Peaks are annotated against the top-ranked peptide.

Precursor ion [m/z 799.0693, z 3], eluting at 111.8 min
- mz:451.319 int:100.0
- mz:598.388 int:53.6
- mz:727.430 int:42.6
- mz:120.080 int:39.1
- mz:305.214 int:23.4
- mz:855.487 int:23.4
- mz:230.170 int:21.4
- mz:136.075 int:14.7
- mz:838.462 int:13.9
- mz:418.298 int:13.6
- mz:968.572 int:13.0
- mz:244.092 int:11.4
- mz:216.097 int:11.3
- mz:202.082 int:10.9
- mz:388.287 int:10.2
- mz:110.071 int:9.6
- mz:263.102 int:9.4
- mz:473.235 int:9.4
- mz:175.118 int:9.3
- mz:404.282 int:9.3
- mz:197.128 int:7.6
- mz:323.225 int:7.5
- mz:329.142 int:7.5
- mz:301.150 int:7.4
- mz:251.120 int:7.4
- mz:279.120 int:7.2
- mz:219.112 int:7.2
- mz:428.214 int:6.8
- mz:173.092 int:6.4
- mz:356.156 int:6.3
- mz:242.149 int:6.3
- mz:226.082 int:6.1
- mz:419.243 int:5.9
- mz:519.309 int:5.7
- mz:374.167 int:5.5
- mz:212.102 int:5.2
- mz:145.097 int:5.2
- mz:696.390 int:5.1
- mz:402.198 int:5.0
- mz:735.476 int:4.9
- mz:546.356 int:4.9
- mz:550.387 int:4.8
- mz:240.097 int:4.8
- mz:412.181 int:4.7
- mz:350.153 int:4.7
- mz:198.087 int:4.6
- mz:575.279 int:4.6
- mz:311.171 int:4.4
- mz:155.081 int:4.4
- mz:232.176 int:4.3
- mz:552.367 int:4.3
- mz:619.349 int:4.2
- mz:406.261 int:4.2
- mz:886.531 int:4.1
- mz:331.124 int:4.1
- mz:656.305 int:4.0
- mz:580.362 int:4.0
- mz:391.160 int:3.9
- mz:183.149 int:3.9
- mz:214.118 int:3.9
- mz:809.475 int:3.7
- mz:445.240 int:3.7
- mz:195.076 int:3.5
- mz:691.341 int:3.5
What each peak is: y1 451.32 | y2 598.39 | y3 727.43 | Imm-F 120.08 | tag ion 305.21 | y4 855.49 | y4-NH3 838.46 | y5 968.57 | DQ internal 244.09 | QS internal 216.10 | SN internal 202.08 | FD internal 263.10 | b5 473.24 | SNV internal 301.15 | FA internal 219.11 | b2 173.09 | b4-H2O 356.16 | QI internal 242.15 | y4-H2O²⁺ 419.24 | b4 374.17 | a2 145.10 | TSNV internal 402.20 | FAM internal 350.15 | QS-H2O internal 198.09 | b2-H2O 155.08 | DQS internal 331.12 | FDQ internal 391.16 | NV internal 214.12 | a5 445.24 | b7 691.34
First choice: ATSNVFAMFDQSQIQEFK(tmtpro)
Estimated confidence: 0.99
Mass error: +0.4 ppm | Share of listed intensity explained: 66% | Bond coverage: 9 of 17 | Observed mass: 2394.186 Da | Residues whose order the peaks leave open: A1-T2, S3-N4, F6-A7, M8-Q13

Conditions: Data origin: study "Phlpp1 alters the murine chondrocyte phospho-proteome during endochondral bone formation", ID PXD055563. Taxon: Mus musculus. Sample details: material: chondrocytes; extract: total protein (unenriched); fraction: 05. Digestion of the proteins employed trypsin. The instrument used was Orbitrap Fusion Lumos.